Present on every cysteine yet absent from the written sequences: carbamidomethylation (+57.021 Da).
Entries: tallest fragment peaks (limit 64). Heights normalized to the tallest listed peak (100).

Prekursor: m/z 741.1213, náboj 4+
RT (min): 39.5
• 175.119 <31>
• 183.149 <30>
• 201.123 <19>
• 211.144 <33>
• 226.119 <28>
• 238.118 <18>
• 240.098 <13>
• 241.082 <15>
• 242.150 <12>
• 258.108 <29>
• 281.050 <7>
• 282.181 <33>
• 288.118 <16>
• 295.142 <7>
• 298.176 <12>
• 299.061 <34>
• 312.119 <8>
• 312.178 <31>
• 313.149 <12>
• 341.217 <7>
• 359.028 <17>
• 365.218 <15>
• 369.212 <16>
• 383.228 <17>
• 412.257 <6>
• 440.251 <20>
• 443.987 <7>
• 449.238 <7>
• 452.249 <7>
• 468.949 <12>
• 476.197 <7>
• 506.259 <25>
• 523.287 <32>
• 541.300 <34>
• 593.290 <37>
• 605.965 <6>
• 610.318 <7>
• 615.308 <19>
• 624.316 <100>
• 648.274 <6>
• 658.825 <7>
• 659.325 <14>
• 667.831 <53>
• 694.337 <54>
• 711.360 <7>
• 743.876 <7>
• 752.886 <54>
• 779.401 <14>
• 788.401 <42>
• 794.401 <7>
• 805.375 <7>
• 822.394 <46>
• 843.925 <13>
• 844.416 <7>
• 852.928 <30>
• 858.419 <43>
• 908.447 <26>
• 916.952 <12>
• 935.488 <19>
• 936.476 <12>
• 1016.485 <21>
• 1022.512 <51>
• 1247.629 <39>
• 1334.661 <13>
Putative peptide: ASPLATSTTADIQEAGLSPQSLQTSGHHR (confidence 99%)
Mods: none
Formula: C123H201N39O46
Intensity explained: 85%
Protein: Aurora kinase A- and ninein-interacting protein (AUNIP, Q9H7T9)
Residues: 116-144
Precursor neutral mass: 2960.456 Da
Peak assignments: [(175.119, "y_1"), (183.149, "int. PL-CO"), (201.123, "int. LS"), (211.144, "int. PL"), (226.119, "int. PQ"), (238.118, "b_3-H2O"), (240.098, "int. QE-H2O"), (242.150, "int. IQ"), (258.108, "int. QE"), (282.181, "int. PLA"), (288.118, "int. TAD"), (295.142, "int. SPQ-H2O"), (298.176, "int. SPL"), (312.178, "y_2"), (313.149, "int. SPQ"), (341.217, "a_4"), (369.212, "b_4"), (383.228, "int. PLAT"), (412.257, "a_5"), (440.251, "b_5"), (449.238, "y_3"), (506.259, "y_4"), (523.287, "b_6-H2O"), (541.300, "b_6"), (593.290, "y_5"), (610.318, "b_7-H2O"), (615.308, "y_11-H2O^2+"), (624.316, "y_11^2+"), (658.825, "y_12-H2O^2+"), (659.325, "y_12-NH3^2+"), (667.831, "y_12^2+"), (694.337, "y_6"), (711.360, "y_20^3+"), (743.876, "y_14-H2O^2+"), (752.886, "y_14^2+"), (779.401, "y_15-H2O^2+"), (788.401, "y_15^2+"), (805.375, "y_7-NH3"), (822.394, "y_7"), (843.925, "y_16-H2O^2+"), (844.416, "y_16-NH3^2+"), (852.928, "y_16^2+"), (908.447, "y_17-NH3^2+"), (916.952, "y_17^2+"), (935.488, "y_8"), (1016.485, "b_11"), (1022.512, "y_9"), (1247.629, "y_11"), (1334.661, "y_12")]

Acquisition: organism=Homo sapiens. Fragmentation = HCD.